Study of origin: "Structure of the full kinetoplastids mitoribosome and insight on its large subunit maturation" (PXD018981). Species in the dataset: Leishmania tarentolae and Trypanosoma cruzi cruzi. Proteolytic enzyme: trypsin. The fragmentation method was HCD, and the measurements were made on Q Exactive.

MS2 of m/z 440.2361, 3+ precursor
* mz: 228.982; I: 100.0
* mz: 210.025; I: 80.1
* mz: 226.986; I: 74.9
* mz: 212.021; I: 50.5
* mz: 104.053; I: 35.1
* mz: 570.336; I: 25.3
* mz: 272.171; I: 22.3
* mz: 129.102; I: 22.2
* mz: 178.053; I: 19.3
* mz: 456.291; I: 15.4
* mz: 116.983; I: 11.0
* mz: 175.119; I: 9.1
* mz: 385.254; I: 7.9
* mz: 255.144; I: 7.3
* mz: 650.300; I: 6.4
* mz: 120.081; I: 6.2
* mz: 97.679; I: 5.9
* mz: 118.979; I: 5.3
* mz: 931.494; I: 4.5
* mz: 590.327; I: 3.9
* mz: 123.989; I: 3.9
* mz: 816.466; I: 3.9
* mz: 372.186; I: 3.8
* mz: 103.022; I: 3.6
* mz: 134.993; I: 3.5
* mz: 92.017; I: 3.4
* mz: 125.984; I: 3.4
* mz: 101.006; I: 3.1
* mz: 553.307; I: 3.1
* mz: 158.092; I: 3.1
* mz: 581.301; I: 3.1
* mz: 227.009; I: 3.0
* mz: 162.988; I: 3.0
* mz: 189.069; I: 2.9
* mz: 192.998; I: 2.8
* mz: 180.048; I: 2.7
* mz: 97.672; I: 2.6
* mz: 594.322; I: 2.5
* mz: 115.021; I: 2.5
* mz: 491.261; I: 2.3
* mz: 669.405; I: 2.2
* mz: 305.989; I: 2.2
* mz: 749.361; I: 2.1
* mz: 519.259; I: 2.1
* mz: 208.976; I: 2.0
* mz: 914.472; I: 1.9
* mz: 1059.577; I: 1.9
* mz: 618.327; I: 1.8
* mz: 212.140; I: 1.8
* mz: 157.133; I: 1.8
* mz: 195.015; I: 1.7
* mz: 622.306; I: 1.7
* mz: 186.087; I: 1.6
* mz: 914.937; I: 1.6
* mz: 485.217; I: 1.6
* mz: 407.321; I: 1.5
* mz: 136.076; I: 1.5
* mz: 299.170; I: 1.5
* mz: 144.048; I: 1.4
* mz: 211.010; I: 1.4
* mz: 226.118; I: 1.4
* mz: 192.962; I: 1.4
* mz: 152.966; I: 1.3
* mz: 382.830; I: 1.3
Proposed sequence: MGAKDFVNALPR
Reliability: 0.99
Modifications: none
Molecular formula: C58H95N17O16S
Calculated mass: 1317.6863 Da
Mass error: +0.1 ppm
Backbone bonds with an ion: 11 of 11
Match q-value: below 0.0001
From protein: GTP-binding protein-like protein (LtaPh_2602600, A0A640KJ98)
Protein's organism: Leishmania tarentolae
Measured neutral mass: 1317.686 Da
Residues whose order the peaks leave open: none
Interpreted peaks: imm M at 104.05, imm F at 120.08, y_1-NH3 at 158.09, y_1 at 175.12, b_4-NH3(2+) at 186.09, b_2 at 189.07, y_2-NH3 at 255.14, y_2 at 272.17, NAL internal at 299.17, GAKD internal at 372.19, y_3 at 385.25, y_4 at 456.29, b_5-H2O at 485.22, y_5-NH3 at 553.31, y_5 at 570.34, y_11(2+) at 594.32, b_6 at 650.30, y_6 at 669.41, b_7 at 749.36, y_7 at 816.47, y_8-NH3 at 914.47, y_8 at 931.49, y_9 at 1059.58